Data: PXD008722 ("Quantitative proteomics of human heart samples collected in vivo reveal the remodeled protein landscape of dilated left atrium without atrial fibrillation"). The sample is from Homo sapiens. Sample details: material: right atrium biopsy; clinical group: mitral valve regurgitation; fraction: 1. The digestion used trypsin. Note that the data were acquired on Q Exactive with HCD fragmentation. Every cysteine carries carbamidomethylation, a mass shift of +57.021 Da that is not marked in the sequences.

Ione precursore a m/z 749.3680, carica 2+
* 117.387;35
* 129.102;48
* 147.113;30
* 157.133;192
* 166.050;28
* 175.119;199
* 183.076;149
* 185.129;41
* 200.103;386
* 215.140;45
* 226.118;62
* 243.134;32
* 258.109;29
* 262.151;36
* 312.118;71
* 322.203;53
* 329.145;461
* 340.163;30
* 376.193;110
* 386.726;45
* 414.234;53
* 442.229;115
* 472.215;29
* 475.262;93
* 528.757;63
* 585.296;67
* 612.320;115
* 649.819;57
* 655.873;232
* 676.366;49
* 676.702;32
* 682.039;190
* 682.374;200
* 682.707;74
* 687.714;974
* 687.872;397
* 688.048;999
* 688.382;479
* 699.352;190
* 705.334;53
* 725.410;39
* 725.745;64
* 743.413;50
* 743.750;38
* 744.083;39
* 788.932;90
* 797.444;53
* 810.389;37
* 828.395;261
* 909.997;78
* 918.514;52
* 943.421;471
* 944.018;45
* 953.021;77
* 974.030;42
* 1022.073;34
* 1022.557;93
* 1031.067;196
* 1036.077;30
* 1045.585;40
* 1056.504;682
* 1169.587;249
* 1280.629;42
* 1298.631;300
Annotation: y1 +R = 175.119; y2 +S = 262.151; y3 +N = 376.193; y4 +V = 475.262; y5 +H = 612.320; y6 +S = 699.352; y7 +E = 828.395; y8 +D = 943.421; y8++ = 472.215; y9 +L = 1056.504; y9++ = 528.757; y10 +I = 1169.587; y10++ = 585.296; y11 +E = 1298.631; y11++ = 649.819; b2 +AQ = 200.103; b3 +E = 329.145; b4 +I = 442.229; y7-H2O = 810.389; y11-H2O = 1280.629; y12-NH3++ = 705.334; b2-NH3 = 183.076; b3-NH3 = 312.118; a4 = 414.234; int. EI-CO = 215.140; int. EI = 243.134; int. QE = 258.109
Suggested sequence: AQEILDESHVNSR (prob. 99%)
Modified residues: none | Molecular formula: C61H100N20O24 | Calculated monoisotopic mass: 1496.7219 Da | Precursor mass error: -0.3 ppm | Explained intensity: 46% | Backbone bonds with an ion: 11 of 12 | Protein: Nesprin-1 (SYNE1, Q8NF91) | Location: 3662-3674 | Organism: Homo sapiens | Measured neutral mass: 1496.721 Da | Residues the ladder does not order: A1-Q2